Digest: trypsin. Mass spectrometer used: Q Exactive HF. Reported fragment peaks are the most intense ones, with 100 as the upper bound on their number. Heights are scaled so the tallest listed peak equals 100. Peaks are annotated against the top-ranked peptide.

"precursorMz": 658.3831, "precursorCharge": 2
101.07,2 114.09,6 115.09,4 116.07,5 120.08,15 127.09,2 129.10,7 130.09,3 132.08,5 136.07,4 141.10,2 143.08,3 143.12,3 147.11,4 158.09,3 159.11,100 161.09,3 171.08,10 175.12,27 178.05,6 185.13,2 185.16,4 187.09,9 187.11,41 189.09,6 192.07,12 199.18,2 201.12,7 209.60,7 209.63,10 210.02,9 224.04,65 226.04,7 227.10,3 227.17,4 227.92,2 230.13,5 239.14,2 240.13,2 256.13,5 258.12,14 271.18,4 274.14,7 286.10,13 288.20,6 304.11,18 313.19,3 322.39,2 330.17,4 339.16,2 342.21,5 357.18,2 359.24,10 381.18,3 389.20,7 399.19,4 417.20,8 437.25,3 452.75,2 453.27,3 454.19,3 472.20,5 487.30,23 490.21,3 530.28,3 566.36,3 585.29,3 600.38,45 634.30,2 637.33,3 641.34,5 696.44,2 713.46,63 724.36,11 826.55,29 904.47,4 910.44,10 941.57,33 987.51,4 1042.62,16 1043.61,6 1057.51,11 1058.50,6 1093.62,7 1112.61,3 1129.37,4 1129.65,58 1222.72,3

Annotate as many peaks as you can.
175.12 [y1 +R], 288.20 [y2 +L], 359.24 [y3 +A], 487.30 [y4 +Q], 600.38 [y5 +L], 713.46 [y6 +I], 826.55 [y7 +I], 941.57 [y8 +D], 1042.62 [y9 +T], 1129.65 [y10 +S], 187.11 [b2 +SV], 274.14 [b3 +S], 490.21 [b5 +TD], 158.09 [y1-NH3], 271.18 [y2-NH3], 696.44 [y6-NH3], 256.13 [b3-H2O], 357.18 [b4-H2O], 472.20 [b5-H2O], 585.29 [b6-H2O], 159.11 [a2], 161.09 [internal-ST-CO], 171.08 [internal-ST-H2O], 185.13 [internal-AL], 189.09 [internal-ST], 199.18 [internal-II-CO], 227.17 [internal-II], 286.10 [internal-STD-H2O], 304.11 [internal-STD], 313.19 [internal-LQA], 330.17 [internal-TDI], 417.20 [internal-STDI], 101.07 [Imm-Q]

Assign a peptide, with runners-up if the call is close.
SVSTDIILQALR - very high